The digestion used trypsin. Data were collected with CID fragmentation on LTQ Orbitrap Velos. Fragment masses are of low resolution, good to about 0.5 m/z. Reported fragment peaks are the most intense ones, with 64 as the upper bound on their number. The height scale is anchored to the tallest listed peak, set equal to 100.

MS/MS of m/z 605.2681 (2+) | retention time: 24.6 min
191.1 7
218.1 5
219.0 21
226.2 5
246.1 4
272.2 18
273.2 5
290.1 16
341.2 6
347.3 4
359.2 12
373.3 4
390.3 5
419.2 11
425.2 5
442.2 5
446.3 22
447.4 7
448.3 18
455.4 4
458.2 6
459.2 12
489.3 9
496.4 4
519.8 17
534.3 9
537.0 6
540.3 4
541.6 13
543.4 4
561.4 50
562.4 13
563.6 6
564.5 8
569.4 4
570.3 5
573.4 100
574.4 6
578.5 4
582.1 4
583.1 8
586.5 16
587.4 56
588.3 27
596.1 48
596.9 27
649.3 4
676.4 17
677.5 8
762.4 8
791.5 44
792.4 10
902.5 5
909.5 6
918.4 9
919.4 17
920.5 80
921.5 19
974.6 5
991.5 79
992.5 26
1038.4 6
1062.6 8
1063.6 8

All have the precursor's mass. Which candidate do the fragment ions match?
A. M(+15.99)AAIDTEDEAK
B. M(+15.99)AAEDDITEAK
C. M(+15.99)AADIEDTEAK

Answer: B
Matches (b and y ions) = 10 for A, 17 for B and 13 for C.

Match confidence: 99%
Annotated peaks: 191.1: a2 | 218.1: y2 | 219.0: b2 | 272.2: b3-H2O or y5-H2O++ | 290.1: b3 | 347.3: y3 | 419.2: b4 | 448.3: y4 | 496.4: y9++ | 534.3: b5 | 543.4: y5-H2O | 561.4: y5 | 562.4: y5 isotope | 596.1: p-H2O++ | 649.3: b6 | 676.4: y6 | 677.5: y6 isotope | 762.4: b7 | 791.5: y7 | 792.4: y7 isotope | 902.5: y8-H2O | 920.5: y8 | 921.5: y8 isotope | 991.5: y9 | 1062.6: y10